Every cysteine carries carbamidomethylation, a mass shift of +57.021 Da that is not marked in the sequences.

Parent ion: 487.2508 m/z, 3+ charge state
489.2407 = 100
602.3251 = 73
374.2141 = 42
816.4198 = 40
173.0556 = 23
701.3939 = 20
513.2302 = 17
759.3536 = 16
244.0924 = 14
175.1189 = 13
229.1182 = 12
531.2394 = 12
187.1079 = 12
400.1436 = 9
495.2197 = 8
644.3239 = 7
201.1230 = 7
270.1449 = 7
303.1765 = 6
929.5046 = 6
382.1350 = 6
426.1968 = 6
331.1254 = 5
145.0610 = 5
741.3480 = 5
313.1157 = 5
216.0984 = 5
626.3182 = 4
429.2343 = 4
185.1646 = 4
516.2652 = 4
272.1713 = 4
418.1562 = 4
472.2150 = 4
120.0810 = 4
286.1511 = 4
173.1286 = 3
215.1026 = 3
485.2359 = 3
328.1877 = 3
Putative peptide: DGASSLLDVLDAQR (0.99)
Mods: none
Monoisotopic mass: 1458.7314 Da
Precursor error: -0.6 ppm
Intensity explained: 90%
Cleavages seen: 12 of 13
Observed mass: 1458.731 Da
Fragment ions:
489.2407 y4
602.3251 y5
374.2141 y3
816.4198 y7
173.0556 b2
701.3939 y6
513.2302 b6-H2O
759.3536 b8
244.0924 b3
175.1189 y1
229.1182 internal LD
531.2394 b6
187.1079 internal DV-CO
400.1436 b5-H2O
644.3239 b7
201.1230 internal SL
303.1765 y2
929.5046 y8
331.1254 b4
145.0610 a2
313.1157 b4-H2O
216.0984 a3
626.3182 b7-H2O
429.2343 internal SLLD
418.1562 b5
472.2150 y4-NH3
286.1511 y2-NH3
173.1286 internal SL-CO
215.1026 internal DV
328.1877 internal LDV

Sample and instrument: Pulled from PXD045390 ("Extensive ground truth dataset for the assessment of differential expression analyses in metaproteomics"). The enzyme used for digestion was trypsin. Fragmentation by HCD; spectra measured on Orbitrap Exploris 480.